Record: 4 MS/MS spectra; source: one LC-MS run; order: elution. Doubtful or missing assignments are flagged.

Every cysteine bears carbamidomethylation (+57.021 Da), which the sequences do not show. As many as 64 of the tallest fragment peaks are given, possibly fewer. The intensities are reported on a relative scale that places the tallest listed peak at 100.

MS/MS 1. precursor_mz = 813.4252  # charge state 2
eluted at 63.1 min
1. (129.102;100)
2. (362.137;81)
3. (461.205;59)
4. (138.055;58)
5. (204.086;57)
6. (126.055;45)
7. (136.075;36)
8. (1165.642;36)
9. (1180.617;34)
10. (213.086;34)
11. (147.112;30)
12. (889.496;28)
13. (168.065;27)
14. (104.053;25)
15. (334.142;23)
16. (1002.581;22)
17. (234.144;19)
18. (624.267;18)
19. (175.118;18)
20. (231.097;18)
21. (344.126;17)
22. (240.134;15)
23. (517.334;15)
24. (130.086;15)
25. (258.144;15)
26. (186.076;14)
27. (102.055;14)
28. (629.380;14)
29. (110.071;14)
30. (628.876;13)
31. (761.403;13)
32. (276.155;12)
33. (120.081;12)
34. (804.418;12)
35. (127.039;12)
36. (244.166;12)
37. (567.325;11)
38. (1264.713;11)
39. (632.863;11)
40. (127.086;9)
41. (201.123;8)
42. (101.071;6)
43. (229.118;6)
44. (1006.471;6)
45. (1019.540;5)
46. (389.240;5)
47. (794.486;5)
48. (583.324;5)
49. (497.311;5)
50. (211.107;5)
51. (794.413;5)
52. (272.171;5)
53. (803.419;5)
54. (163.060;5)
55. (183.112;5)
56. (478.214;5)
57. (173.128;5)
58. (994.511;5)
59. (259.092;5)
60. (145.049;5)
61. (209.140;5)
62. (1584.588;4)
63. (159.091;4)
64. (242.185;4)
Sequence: (+42.01)-STMVYIKEDKLEK
Assignment confidence: 99%
Residues whose order the peaks leave open: S1-T2, E8-D9
Fragment assignments: {"102.055": "a(1)", "104.053": "M immonium", "129.102": "y(1)-H2O", "130.086": "y(1)-NH3", "136.075": "Y immonium", "147.112": "y(1)", "213.086": "b(2)-H2O", "231.097": "b(2)", "242.185": "int. IK", "258.144": "y(2)-H2O", "276.155": "y(2)", "334.142": "a(3)", "344.126": "b(3)-H2O", "362.137": "b(3)", "389.240": "y(3)", "461.205": "b(4)", "517.334": "y(4)", "583.324": "y(9)++", "624.267": "b(5)", "632.863": "y(10)++", "761.403": "y(6)", "804.418": "prec-H2O++", "889.496": "y(7)", "1002.581": "y(8)", "1165.642": "y(9)", "1264.713": "y(10)"}

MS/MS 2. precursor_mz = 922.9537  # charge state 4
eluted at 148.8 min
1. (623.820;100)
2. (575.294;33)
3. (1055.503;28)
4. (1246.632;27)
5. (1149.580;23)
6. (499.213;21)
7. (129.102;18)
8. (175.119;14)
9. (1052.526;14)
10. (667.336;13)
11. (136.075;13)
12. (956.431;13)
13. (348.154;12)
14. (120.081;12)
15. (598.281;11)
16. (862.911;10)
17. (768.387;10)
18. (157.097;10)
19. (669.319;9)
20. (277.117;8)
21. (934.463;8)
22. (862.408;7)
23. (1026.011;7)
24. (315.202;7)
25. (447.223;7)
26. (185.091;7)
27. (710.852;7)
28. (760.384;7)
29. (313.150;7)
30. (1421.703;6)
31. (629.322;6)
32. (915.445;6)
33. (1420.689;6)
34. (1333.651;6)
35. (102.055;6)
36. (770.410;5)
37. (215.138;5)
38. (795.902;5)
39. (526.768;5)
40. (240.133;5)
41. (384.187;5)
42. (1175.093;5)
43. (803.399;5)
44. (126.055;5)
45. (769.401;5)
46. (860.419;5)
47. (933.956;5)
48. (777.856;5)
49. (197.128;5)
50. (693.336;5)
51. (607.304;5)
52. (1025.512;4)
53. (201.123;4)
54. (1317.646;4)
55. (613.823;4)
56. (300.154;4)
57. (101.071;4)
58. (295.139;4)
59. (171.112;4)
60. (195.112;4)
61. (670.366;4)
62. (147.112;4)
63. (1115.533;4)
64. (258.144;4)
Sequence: DKSYIEGYVPSQADVAVFEAVSSPPPADLCHALR
Assignment confidence: 90%
Residues whose order the peaks leave open: D1-I5, E6-Y8, P10-A16, P26-D28, L29-L33
Fragment assignments: {"101.071": "Q immonium", "102.055": "E immonium", "120.081": "F immonium", "136.075": "Y immonium", "157.097": "int. PS-CO", "171.112": "int. VA", "175.119": "y(1)", "185.091": "int. PS", "195.112": "int. PP", "197.128": "int. VP", "240.133": "int. AVS-H2O", "258.144": "int. AVS", "277.117": "int. FE", "300.154": "int. IEG", "313.150": "b(3)-H2O", "348.154": "int. FEA", "384.187": "int. PSQA", "447.223": "int. YVPS", "499.213": "int. PSQAD", "526.768": "y(9)++", "575.294": "y(10)++", "598.281": "int. PSQADV", "607.304": "b(5)", "623.820": "y(11)++", "667.336": "y(12)++", "710.852": "y(13)++", "760.384": "y(14)++", "769.401": "y(6)", "795.902": "y(15)++", "860.419": "y(16)++", "862.408": "b(16)++", "862.911": "b(16)++ isotope", "933.956": "y(17)++", "934.463": "y(17)++ isotope", "956.431": "b(8)", "1052.526": "y(9)", "1055.503": "b(9)", "1149.580": "y(10)", "1246.632": "y(11)", "1317.646": "y(25)++", "1333.651": "y(12)", "1420.689": "y(13)", "1421.703": "y(13) isotope"}

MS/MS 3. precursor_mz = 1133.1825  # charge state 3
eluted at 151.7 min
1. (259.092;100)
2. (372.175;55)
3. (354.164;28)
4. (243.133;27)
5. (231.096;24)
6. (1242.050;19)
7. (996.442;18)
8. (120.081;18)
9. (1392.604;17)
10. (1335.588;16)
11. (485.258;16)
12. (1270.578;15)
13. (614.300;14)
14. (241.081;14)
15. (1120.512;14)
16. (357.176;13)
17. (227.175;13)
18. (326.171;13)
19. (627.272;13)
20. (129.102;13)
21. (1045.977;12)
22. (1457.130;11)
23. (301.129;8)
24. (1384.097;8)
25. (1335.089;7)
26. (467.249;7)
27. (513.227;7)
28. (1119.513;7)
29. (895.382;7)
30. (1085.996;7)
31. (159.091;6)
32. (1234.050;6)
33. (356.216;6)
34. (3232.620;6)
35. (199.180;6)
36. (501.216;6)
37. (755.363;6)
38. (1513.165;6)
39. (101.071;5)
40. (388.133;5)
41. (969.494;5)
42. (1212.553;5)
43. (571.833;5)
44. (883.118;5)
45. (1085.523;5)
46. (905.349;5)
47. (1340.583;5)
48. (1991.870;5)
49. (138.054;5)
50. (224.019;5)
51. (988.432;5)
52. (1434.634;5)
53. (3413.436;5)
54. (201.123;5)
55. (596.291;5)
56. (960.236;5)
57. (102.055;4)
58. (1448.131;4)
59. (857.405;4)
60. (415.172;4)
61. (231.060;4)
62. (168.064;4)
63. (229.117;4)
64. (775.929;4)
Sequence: EEILENWNMFVGSQATNYGEDLTKNHDEL as its M+1 isotope
Assignment confidence: 75%
Other possibilities: EEILEN(+0.98)WNMFVGSQATNYGEDLTKNHDEL - 15%
A deamidated peptide is hard to tell from a heavier isotope of the unmodified one.
Fragment assignments (first sequence): {"101.071": "Q immonium", "102.055": "a(1)", "120.081": "F immonium", "159.091": "W immonium", "199.180": "int. IL-CO", "201.123": "int. DL-CO", "227.175": "int. IL", "229.117": "int. DL", "231.096": "a(2)", "241.081": "b(2)-H2O", "243.133": "y(2)-H2O", "259.092": "b(2)", "301.129": "int. NW", "354.164": "b(3)-H2O", "356.216": "int. EIL", "357.176": "int. LEN", "372.175": "b(3)", "415.172": "int. NWN", "467.249": "b(4)-H2O", "485.258": "b(4)", "513.227": "y(4)", "596.291": "b(5)-H2O", "614.300": "b(5)", "627.272": "y(5)", "755.363": "y(6)", "969.494": "y(8)", "996.442": "y(18)++", "1045.977": "y(19)++", "1119.513": "y(20)++", "1242.050": "y(22)++", "1270.578": "y(11)", "1335.089": "y(23)++", "1335.588": "y(23)++ isotope", "1448.131": "y(25)-NH3++", "1513.165": "y(26)++", "1991.870": "y(18)"}

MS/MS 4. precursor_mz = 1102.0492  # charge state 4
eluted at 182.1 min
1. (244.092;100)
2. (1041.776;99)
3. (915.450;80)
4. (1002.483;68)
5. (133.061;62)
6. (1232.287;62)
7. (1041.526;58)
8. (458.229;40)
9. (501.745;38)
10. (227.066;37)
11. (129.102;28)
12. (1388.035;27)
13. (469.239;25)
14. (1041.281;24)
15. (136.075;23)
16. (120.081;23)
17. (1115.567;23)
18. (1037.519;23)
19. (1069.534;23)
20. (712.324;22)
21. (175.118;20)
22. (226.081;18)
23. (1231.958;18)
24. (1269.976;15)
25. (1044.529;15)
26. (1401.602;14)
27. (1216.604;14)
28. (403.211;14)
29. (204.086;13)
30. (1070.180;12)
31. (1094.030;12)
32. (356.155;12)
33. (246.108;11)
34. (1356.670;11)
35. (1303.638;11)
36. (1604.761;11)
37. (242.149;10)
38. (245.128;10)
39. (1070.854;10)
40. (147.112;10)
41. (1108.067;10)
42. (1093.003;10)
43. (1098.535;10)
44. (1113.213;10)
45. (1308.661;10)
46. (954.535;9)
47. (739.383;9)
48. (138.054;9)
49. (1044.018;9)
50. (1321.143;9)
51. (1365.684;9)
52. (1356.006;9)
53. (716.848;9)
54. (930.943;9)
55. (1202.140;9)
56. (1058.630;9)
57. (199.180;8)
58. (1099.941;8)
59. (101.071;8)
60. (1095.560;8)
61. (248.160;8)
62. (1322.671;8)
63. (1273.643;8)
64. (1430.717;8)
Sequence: DQPSGNLPFLKPDDIQYFDKLLVDVDESTLSPEEQKER
Assignment confidence: 90%
Residues whose order the peaks leave open: P3-L7, P8-L10, P12-D19, D24-D26, P32-E37
Fragment assignments: {"101.071": "Q immonium", "120.081": "F immonium", "136.075": "Y immonium", "175.118": "y(1)", "226.081": "b(2)-H2O", "227.066": "b(2)-NH3", "242.149": "int. IQ", "244.092": "b(2)", "245.128": "int. PF", "356.155": "int. PSGN", "458.229": "y(7)++", "469.239": "int. PSGNL", "501.745": "y(8)++", "712.324": "b(7)", "716.848": "y(12)++", "915.450": "y(7)", "930.943": "y(16)++", "1002.483": "y(8)", "1041.281": "y(36)++++", "1041.526": "y(36)++++ isotope", "1041.776": "y(36)++++ 2nd isotope", "1044.018": "y(18)++", "1044.529": "y(18)++ isotope", "1069.534": "b(10)", "1070.180": "y(27)+++", "1098.535": "y(9)-NH3", "1108.067": "y(19)++", "1115.567": "y(9)", "1216.604": "y(10)", "1231.958": "y(31)+++", "1232.287": "y(31)+++ isotope", "1303.638": "y(11)", "1322.671": "b(23)++", "1388.035": "y(36)+++", "1430.717": "y(37)+++", "1604.761": "y(27)++"}

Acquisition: The sample is from Homo sapiens. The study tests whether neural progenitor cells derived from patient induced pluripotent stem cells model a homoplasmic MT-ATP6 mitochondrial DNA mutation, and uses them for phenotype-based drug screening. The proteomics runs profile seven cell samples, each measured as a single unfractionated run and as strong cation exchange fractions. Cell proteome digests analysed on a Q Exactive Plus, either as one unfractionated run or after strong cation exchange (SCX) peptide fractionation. Recorded for this sample: method: strong cation exchange fractionation; extract: strong cation exchange peptide fraction; fraction: SCX fraction 5. Fragmentation = HCD.